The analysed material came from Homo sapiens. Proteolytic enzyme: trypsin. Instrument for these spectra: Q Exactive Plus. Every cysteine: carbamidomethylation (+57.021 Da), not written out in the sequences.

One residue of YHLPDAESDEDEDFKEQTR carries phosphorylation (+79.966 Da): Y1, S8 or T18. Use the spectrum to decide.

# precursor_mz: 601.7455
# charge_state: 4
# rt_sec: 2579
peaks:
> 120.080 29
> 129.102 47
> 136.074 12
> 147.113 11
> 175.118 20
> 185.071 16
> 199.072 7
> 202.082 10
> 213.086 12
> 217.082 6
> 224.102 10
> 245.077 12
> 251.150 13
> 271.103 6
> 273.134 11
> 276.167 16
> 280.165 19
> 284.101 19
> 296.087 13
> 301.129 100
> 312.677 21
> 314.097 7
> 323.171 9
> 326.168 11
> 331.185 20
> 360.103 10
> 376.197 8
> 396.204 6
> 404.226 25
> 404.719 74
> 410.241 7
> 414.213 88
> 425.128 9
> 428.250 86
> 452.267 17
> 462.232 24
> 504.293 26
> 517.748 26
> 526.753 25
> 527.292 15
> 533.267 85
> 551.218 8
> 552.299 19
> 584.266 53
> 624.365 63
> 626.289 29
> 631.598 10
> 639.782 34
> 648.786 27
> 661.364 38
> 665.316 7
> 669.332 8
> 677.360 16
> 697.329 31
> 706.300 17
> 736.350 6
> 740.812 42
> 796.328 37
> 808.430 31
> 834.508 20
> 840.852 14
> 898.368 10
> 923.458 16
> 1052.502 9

Looking at b2 at 301.129, b3 at 414.213 and b6 at 697.329, the match is with S8, not with Y1. S8, not T18, is consistent with y6++ at 404.719, y4 at 533.267 and y9++ at 584.266. YHLPDAES(+79.97)DEDEDFKEQTR, with S8 as the site.

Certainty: 99%
Labelled peaks: b2 at 301.13; b3 at 414.21; y4 at 533.27; y6++ at 404.72; y9++ at 584.27; y12-H3PO4++ at 740.81; y5 at 661.36; y10-H2O++ at 639.78; b6 at 697.33; y6 at 808.43; immonium F at 120.08; b5 at 626.29; y10++ at 648.79; y8-H2O++ at 517.75; y3 at 404.23; y8++ at 526.75; y7++ at 462.23; y5++ at 331.19; y1 at 175.12; y11++ at 706.30; y2 at 276.17; y7 at 923.46; y14-H3PO4++ at 840.85; internal HL at 251.15; immonium Y at 136.07; internal DE at 245.08; internal PD at 213.09; internal LPD at 326.17; a2 at 273.13; y15-H3PO4++ at 898.37; internal DED at 360.10; y8 at 1052.50; a6 at 669.33; b3-H2O at 396.20; internal DE-CO at 217.08